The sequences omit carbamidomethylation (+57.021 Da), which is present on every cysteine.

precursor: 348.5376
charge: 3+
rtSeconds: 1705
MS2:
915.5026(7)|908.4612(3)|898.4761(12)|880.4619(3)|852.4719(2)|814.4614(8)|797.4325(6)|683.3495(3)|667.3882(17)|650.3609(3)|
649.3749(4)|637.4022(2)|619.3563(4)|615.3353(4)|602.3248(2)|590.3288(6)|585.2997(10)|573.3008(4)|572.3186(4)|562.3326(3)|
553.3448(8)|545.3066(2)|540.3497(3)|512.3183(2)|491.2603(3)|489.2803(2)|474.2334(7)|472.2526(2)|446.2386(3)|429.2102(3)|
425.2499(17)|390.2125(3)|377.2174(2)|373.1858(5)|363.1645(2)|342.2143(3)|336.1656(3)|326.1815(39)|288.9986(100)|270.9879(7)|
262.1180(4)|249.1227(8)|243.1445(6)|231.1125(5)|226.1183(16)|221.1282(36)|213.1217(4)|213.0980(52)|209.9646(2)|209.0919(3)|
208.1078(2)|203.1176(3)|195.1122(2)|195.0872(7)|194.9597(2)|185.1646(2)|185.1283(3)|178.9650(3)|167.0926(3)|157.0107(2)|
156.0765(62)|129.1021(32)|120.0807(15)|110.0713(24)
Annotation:
y1+ +H 156.0765
y2+ +G 213.0980
y3+ +L 326.1815
y4+ +V 425.2499
y5+ +K 553.3448
y6+ +N 667.3882
y7+ +F 814.4614
y8+ +T 915.5026
b3+ +KTF 377.2174
b4+ +N 491.2603
b5+ +K 619.3563
y2-H2O+ 195.0872
y6-NH3+ 650.3609
y7-NH3+ 797.4325
y8-NH3+ 898.4761
b2-NH3+ 213.1217
b4-NH3+ 474.2334
b5-NH3+ 602.3248
TF-CO internal 221.1282
TF-H2O internal 231.1125
NK internal 243.1445
TF internal 249.1227
FN internal 262.1180
NKV internal 342.2143
TFN internal 363.1645
FNK internal 390.2125
FNKV internal 489.2803
Imm-H 110.0713
Imm-F 120.0807
Hits:
* KTFNKVLGH (secure)
Modified residues: none; Precursor mass error: -1.3 ppm; Explained intensity: 59%; Cleavages seen: 8 of 8; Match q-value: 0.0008; From protein: Ganglioside-induced differentiation-associated protein 1 (GDAP1, Q8TB36); Organism: Homo sapiens; Residues whose order the peaks leave open: none

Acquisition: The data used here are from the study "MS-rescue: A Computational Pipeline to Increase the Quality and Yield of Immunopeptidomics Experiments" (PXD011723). The sample was obtained from Homo sapiens. The peptides were not produced by a protease digestion step. Spectrometer: Orbitrap Fusion Lumos.